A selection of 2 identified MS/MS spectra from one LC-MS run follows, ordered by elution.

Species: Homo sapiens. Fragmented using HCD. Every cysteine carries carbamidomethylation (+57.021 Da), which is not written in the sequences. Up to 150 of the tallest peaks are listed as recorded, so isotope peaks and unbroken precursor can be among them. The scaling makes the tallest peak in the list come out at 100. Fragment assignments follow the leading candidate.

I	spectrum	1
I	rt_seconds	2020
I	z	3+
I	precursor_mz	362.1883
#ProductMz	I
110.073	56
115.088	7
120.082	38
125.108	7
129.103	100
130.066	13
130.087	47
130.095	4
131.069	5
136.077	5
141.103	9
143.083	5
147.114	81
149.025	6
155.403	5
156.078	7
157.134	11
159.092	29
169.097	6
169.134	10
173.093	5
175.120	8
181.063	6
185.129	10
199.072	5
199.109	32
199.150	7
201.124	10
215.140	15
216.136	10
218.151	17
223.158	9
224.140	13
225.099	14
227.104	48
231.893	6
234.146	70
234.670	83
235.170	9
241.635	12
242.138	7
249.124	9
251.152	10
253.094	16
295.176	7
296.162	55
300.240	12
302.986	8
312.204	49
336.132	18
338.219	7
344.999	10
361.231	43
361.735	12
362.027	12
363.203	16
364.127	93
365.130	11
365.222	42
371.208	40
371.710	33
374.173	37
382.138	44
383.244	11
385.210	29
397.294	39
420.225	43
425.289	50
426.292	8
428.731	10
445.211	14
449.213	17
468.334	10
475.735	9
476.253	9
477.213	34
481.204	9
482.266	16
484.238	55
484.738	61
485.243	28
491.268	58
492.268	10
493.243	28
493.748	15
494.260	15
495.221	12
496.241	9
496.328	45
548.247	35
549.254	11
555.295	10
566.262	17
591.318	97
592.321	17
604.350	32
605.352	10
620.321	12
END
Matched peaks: 147.114 y1 +K, 234.146 y2 +S, 420.225 y3 +W, 491.268 y4 +A, 604.350 y5 +L, 371.208 y6^2 +H, 493.243 y8^2 +ED, 481.204 b4, 129.103 y1-H2O, 130.087 y1-NH3, 216.136 y2-H2O, 484.238 y8-H2O^2, 201.124 a2, 364.127 int(EDH-H2O), 382.138 int(EDH), 495.221 int(EDHL), 110.073 imm. H, 159.092 imm. W, 365.130 int(EDH-H2O)+i, 371.710 y6^2+i, 484.738 y8-H2O^2+i, 485.243 y8-H2O^2+2i, 492.268 y4+i, 493.748 y8^2+i, 605.352 y5+i
Call: VEDHLAWSK [near certain, 99%]
Molecular formula: C49H73N13O15
Precursor neutral mass: 1083.543 Da

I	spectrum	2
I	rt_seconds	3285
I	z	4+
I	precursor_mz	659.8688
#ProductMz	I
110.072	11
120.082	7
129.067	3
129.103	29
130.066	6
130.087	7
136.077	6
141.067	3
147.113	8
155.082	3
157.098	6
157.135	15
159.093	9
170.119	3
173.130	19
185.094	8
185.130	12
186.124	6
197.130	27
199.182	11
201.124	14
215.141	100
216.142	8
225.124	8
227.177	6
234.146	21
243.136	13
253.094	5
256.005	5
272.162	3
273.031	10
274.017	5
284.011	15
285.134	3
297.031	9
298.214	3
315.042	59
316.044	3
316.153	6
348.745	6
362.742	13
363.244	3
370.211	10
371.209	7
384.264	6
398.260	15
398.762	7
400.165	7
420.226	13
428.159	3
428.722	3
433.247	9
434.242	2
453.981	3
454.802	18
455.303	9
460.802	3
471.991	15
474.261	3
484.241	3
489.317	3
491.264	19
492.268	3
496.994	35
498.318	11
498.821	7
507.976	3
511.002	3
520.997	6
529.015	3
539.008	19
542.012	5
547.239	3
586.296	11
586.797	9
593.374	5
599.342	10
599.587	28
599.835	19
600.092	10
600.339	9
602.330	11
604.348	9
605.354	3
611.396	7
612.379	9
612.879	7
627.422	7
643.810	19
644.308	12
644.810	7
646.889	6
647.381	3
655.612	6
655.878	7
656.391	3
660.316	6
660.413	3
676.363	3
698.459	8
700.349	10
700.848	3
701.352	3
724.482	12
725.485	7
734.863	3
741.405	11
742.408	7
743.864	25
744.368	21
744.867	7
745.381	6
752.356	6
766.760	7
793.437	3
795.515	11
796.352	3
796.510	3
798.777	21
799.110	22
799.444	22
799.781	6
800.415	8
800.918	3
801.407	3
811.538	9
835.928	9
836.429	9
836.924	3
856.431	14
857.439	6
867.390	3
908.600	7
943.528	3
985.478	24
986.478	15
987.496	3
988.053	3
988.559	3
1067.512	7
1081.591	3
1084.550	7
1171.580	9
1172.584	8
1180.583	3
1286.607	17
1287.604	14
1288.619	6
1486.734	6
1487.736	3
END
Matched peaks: 147.113 y1 +K, 234.146 y2 +S, 420.226 y3 +W, 491.264 y4 +A, 604.348 y5 +L, 741.405 y6 +H, 371.209 y6^2, 856.431 y7 +D, 428.722 y7^2, 985.478 y8 +E, 1084.550 y9 +V, 1171.580 y10 +S, 586.296 y10^2, 1286.607 y11 +D, 643.810 y11^2, 700.349 y12^2 +I, 1486.734 y13 +S, 743.864 y13^2, 800.415 y14^2 +L, 835.928 y15^2 +A, 798.777 y21^3, 129.103 y1-H2O, 130.087 y1-NH3, 484.241 y8-H2O^2, 1067.512 y9-NH3, 734.863 y13-H2O^2, 655.612 parent-NH3^4, 272.162 int(ALS), 298.214 int(LIA), 316.153 int(SID), 455.303 int(NVKL), 498.318 int(KRNV), 110.072 imm. H, 159.093 imm. W, 492.268 y4+i, 586.797 y10^2+i, 605.354 y5+i, 644.308 y11^2+i, 644.810 y11^2+2i, 700.848 y12^2+i, 701.352 y12^2+2i, 742.408 y6+i, 744.368 y13^2+i, 744.867 y13^2+2i, 799.110 y21^3+i, 799.444 y21^3+2i, 799.781 y21^3+3i, 800.918 y14^2+i, 836.429 y15^2+i, 836.924 y15^2+2i, 857.439 y7+i, 986.478 y8+i, 1172.584 y10+i, 1287.604 y11+i, 1487.736 y13+i
Call: (+43.01)-AKRNVKLIALSIDSVEDHLAWSK [very likely, 90%]
Molecular formula: C117H194N34O35
Precursor neutral mass: 2635.446 Da